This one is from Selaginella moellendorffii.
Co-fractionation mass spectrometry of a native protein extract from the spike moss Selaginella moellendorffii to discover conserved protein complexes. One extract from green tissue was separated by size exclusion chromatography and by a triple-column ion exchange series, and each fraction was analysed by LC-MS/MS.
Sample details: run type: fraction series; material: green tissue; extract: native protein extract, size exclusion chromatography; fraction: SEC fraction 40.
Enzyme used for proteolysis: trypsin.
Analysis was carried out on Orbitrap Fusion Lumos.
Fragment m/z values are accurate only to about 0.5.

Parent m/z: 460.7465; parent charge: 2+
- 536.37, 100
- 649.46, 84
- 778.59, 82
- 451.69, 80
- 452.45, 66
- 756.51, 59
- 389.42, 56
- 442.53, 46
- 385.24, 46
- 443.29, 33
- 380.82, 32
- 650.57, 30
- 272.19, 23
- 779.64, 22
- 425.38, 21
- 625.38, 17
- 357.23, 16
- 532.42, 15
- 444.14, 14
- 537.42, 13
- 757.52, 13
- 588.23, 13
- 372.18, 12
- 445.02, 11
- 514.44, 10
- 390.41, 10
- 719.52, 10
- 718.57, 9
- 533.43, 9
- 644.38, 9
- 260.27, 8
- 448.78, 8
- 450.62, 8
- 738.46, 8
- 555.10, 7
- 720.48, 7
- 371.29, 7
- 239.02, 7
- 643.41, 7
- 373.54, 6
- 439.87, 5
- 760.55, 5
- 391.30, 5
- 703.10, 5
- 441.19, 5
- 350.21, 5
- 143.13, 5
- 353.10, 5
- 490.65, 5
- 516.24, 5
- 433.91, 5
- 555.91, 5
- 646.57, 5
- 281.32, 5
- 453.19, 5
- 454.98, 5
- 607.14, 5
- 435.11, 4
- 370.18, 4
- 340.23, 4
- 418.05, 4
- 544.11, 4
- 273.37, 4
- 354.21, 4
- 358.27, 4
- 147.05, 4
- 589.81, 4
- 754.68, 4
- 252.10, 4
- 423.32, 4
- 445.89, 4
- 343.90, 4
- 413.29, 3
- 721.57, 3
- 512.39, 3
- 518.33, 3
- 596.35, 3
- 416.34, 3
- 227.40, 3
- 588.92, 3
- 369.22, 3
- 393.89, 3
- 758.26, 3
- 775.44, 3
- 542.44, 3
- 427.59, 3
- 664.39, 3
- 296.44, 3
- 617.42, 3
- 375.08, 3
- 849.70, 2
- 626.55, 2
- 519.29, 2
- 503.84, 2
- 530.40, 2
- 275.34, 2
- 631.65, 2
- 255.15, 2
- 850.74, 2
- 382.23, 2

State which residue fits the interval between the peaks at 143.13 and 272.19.
The peaks are 129.06 apart, matching glutamate (E) with residue mass 129.04.

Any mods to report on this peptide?
Modifications to report: none.

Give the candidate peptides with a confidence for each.
#1 AAEIFNQK, high

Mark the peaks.
143.13 = b2, 272.19 = b3, 275.34 = y2, 371.29 = y3-H2O, 372.18 = y3-NH3, 385.24 = b4, 389.42 = y3, 390.41 = y3 13C, 425.38 = y7++, 451.69 = prec-H2O++, 514.44 = b5-H2O, 532.42 = b5, 536.37 = y4, 537.42 = y4 13C, 649.46 = y5, 650.57 = y5 13C, 756.51 = b7-H2O, 757.52 = b7-H2O 13C, 778.59 = y6, 779.64 = y6 13C

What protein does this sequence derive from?
Glutamine synthetase (SELMODRAFT_151817, D8S2L6), residues 109 to 116; the same sequence is also encoded elsewhere (other genes: 1).

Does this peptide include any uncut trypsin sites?
None were missed.

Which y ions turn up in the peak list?
y2, y3, y4, y5, y6 and y7.